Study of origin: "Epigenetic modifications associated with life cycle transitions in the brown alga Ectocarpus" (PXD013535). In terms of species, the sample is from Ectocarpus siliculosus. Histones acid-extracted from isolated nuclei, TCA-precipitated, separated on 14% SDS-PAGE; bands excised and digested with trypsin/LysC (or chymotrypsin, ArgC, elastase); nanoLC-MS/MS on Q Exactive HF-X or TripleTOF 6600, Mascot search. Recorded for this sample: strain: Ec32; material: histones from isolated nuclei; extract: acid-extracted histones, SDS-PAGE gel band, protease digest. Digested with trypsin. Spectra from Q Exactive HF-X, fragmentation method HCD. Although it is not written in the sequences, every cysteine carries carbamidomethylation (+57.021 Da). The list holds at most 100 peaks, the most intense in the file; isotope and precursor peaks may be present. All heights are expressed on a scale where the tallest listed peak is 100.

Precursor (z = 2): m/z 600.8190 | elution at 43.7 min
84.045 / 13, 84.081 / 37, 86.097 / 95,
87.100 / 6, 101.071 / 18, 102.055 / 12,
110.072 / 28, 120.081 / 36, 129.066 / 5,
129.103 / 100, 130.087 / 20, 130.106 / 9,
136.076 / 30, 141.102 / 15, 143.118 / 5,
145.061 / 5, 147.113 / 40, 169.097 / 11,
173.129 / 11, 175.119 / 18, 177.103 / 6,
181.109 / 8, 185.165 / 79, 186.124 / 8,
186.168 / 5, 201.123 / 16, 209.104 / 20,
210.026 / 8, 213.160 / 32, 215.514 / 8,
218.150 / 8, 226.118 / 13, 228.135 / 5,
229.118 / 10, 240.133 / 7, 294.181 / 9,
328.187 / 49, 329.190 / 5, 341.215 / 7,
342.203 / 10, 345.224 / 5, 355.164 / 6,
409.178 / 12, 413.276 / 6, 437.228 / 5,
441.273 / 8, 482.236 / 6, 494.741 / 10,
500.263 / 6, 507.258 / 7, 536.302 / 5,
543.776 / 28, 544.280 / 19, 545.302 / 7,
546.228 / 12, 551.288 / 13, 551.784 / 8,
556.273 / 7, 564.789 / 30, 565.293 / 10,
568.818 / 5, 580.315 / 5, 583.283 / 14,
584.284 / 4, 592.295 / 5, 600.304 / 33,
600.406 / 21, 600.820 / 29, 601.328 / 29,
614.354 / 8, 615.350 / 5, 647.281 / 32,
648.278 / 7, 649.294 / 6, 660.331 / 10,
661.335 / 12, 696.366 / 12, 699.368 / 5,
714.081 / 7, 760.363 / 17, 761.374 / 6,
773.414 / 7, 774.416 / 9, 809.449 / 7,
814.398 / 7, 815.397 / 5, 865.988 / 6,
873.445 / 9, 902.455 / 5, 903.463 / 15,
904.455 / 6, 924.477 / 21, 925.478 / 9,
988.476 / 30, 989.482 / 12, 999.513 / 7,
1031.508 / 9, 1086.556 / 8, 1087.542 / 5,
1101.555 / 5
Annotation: imm. K-NH3 at 84.081, imm. L/I at 86.097, imm. L/I 13C at 87.100, imm. H at 110.072, y1-H2O at 129.103, y1-NH3 at 130.087, y1-H2O 13C at 130.106, y1 at 147.113, a2 at 185.165, a2 13C at 186.168, b2 at 213.160, b3 at 328.187, b3 13C at 329.190, internal LDL at 342.203, y3 at 409.178, a4 at 413.276, y7++ at 437.228, b4 at 441.273, y4-CH4SO at 482.236, y8++ at 494.741, y4 at 546.228, y9++ at 551.288, parent-CH4SO++ at 568.818, y5-CH4SO at 583.283, y5-CH4SO 13C at 584.284, parent-NH3++ at 592.295, parent++ at 600.820, y5 at 647.281, y6-CH4SO at 696.366, y6 at 760.363, y6 13C at 761.374, y7-CH4SO at 809.449, y7 at 873.445, y8-CH4SO at 924.477, y8-CH4SO 13C at 925.478, y8 at 988.476, y8 13C at 989.482, y9 at 1101.555
Ranking:
1) VLDLITHM[Oxidation]DK [0.99]
Modified residues: oxidation on M8; Molecular formula: C52H89N13O17S; Share of listed intensity explained: 54%; Cleavages seen: 8 of 9; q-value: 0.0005; Order taken from the database: M8-D9